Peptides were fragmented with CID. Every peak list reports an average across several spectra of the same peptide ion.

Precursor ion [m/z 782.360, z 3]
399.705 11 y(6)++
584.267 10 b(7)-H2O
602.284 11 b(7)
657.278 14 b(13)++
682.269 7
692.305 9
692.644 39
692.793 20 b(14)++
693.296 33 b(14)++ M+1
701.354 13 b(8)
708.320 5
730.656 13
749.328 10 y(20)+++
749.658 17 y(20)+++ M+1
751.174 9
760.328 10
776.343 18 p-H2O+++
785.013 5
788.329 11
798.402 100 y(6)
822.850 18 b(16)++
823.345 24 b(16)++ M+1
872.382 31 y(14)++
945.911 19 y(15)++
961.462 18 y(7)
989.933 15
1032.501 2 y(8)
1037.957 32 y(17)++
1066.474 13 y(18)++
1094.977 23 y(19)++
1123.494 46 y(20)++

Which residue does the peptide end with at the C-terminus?
Arginine, R.

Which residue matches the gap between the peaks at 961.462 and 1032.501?
The gap equals 71.039 and corresponds to alanine (A), which has a residue mass of 71.037.

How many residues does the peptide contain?
The peptide has 21 residues.

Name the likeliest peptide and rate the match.
VGGGPSFVAC[Carbamidomethyl]HDEAYPYTVYR (prob. 0.99)